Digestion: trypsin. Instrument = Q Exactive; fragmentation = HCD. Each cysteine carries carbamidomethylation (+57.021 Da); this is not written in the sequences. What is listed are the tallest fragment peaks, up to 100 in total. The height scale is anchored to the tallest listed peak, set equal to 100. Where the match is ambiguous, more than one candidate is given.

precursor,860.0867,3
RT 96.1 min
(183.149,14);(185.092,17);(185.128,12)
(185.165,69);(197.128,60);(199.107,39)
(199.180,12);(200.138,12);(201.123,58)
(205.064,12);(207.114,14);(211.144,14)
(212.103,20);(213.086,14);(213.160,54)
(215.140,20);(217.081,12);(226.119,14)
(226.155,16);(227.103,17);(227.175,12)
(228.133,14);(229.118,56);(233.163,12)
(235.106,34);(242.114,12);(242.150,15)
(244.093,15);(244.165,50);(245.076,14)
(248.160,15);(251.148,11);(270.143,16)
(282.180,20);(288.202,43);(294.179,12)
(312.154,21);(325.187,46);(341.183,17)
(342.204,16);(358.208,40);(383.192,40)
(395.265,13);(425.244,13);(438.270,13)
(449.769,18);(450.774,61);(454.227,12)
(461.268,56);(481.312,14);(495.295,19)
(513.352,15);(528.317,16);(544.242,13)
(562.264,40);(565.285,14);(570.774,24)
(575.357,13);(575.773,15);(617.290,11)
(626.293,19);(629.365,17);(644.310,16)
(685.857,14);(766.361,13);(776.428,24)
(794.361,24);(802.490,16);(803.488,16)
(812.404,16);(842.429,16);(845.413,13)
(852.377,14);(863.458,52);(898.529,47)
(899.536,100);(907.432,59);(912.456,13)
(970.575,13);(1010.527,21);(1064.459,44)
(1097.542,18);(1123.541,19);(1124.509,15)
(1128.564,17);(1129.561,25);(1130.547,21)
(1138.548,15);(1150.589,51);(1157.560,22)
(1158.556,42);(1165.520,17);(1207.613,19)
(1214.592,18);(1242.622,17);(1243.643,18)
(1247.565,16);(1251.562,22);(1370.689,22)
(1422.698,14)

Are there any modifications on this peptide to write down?
Affirmative: oxidation on M14.

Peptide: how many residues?
It has 23 residues.

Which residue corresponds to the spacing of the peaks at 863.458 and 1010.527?
The peaks are 147.069 apart, matching phenylalanine (F) with residue mass 147.068.

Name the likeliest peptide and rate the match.
TPGTWNHITDQIGM[Oxidation]FSFTGLNPK
Probability correct: 99%

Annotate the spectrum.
{"y2": 244.17, "y3": 358.21, "y5": 528.32, "y6": 629.37, "y7": 776.43, "y8": 863.46, "y9": 1010.53, "y10": 1157.56, "y11": 1214.59, "b2": 199.11, "b7": 794.36, "b8": 907.43, "b8++": 454.23, "b10++": 562.26, "b11": 1251.56, "b11++": 626.29, "y2-H2O": 226.16, "y3-NH3": 341.18, "y10-NH3++": 570.77, "y11-CH4SO": 1150.59, "b11-H2O++": 617.29, "a3": 228.13, "a7": 766.36, "internal LNP": 325.19}

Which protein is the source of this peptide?
Aspartate aminotransferase, cytoplasmic (GOT1, P17174), residues 347 to 369.

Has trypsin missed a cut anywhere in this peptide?
None.

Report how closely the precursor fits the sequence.
The error is +2.3 ppm, given a calculated m/z of 860.0847.

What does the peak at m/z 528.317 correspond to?
m/z 528.317 is labelled y5, which refers to the last 5 residues (GLNPK), charge 1+.